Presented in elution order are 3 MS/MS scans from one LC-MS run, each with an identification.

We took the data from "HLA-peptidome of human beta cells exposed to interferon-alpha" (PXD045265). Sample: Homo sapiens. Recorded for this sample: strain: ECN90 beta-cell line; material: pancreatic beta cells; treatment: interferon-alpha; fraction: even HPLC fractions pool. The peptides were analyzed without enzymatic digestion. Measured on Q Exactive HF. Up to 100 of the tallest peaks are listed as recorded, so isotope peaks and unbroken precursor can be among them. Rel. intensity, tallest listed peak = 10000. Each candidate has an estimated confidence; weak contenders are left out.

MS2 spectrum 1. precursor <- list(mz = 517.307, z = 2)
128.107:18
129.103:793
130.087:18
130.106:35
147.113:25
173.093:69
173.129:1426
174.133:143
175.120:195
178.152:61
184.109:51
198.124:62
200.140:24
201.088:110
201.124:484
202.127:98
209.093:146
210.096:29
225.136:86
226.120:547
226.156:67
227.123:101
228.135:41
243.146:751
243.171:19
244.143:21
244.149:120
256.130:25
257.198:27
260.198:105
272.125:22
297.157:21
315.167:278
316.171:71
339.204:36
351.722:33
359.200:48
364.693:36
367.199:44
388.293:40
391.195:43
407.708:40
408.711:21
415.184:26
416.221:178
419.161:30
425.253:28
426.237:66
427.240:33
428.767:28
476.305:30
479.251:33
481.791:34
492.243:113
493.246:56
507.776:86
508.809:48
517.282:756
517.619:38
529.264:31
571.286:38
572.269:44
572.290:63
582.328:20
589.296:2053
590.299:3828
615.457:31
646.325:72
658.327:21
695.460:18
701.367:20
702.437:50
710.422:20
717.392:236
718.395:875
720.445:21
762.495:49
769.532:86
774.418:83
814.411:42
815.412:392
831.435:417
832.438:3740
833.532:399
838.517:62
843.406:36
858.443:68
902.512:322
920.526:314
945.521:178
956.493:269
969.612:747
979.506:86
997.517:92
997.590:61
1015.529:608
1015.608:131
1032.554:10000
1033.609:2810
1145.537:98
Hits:
- AEAM(+15.99)KVKKI, 0.90
Backbone bonds with an ion: 7 of 8
Matched peaks: 173.09 = a2+ | 201.09 = b2+ | 243.17 = y2-NH3+ | 260.20 = y2+ | 272.13 = b3+ | 388.29 = y3+ | 419.16 = b4+ | 481.79 = y8++ | 582.33 = b6-CH4SO+ | 615.46 = y5+ | 646.33 = b6+ | 710.42 = b7-CH4SO+ | 762.50 = y6+ | 769.53 = y7-CH4SO+ | 774.42 = b7+ | 833.53 = y7+ | 838.52 = b8-CH4SO+ | 902.51 = b8+ | 1033.61 = p+
Probably co-isolated: SINKPTSER (2+, m/z 516.28): 175.12 = y1+ | 201.12 = b2+ | 315.17 = b3+ | 391.20 = y3+ | 492.24 = y4+ | 589.30 = y5+ | 717.39 = y6+ | 831.44 = y7+

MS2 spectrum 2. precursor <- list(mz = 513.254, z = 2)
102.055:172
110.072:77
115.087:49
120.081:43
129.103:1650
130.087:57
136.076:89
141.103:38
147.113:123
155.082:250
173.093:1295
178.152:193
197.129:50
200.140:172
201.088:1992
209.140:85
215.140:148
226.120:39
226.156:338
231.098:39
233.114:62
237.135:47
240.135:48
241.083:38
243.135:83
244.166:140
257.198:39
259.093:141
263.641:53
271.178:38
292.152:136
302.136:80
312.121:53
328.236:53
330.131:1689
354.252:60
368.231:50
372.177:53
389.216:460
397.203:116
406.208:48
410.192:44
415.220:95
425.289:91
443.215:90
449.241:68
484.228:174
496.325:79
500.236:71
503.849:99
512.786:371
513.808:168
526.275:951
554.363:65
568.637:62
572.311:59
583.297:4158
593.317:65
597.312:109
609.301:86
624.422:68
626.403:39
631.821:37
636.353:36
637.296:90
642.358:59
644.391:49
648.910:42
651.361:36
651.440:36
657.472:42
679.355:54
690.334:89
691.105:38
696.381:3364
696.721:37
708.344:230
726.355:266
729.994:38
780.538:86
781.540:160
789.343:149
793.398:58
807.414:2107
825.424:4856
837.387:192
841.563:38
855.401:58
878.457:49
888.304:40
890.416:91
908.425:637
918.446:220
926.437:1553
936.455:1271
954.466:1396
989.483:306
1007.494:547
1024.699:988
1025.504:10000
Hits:
- AEELGHRDV, 0.99
Backbone bonds with an ion: 8 of 8
Matched peaks: 102.06 = E immonium | 110.07 = H immonium | 173.09 = a2+ | 201.09 = b2+ | 215.14 = internal EL-CO | 231.10 = internal EE-CO | 233.11 = y2+ | 241.08 = internal EE-H2O | 243.14 = internal EL | 259.09 = internal EE | 263.64 = y4++ | 292.15 = y5++ | 302.14 = a3+ | 312.12 = b3-H2O+ | 330.13 = b3+ | 372.18 = internal EEL | 389.22 = y3+ | 397.20 = b7++ | 415.22 = a4+ | 443.22 = b4+ | 500.24 = b5+ | 526.28 = y4+ | 583.30 = y5+ | 609.30 = a6+ | 637.30 = b6+ | 679.36 = y6-NH3+ | 696.38 = y6+ | 793.40 = b7+ | 807.41 = y7-H2O+ | 825.42 = y7+ | 890.42 = b8-H2O+ | 908.43 = b8+ | 936.46 = y8-H2O+ | 954.47 = y8+ | 1025.50 = p+

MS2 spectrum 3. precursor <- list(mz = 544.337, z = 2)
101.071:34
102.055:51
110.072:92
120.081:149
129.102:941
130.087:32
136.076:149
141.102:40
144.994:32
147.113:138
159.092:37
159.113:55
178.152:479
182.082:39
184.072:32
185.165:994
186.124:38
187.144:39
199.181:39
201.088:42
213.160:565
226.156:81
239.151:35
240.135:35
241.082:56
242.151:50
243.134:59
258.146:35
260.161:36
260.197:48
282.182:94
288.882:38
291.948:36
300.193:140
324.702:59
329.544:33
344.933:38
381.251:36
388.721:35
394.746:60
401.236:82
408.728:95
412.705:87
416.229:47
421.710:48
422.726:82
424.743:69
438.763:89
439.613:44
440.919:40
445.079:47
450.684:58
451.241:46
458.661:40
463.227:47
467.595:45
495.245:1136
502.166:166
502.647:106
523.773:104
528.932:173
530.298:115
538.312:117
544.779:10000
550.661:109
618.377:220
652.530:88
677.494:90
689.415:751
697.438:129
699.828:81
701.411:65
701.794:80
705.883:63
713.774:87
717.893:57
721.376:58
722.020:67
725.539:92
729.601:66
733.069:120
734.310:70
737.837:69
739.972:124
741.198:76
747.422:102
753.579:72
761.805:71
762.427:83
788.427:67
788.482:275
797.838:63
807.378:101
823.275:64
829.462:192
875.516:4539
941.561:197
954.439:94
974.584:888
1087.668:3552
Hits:
- IVSVAARMLK, 0.99
Backbone bonds with an ion: 8 of 9
Matched peaks: 129.10 = y1-H2O+ | 130.09 = y1-NH3+ | 147.11 = y1+ | 185.17 = a2+ | 213.16 = b2+ | 240.14 = internal SVA-H2O | 242.15 = internal VAA | 258.15 = internal SVA | 260.20 = y2+ | 282.18 = b3-H2O+ | 300.19 = b3+ | 381.25 = b4-H2O+ | 394.75 = y7++ | 401.24 = internal RML | 618.38 = y5+ | 689.42 = y6+ | 697.44 = b7+ | 788.48 = y7+ | 875.52 = y8+ | 941.56 = b9+ | 974.58 = y9+ | 1087.67 = p+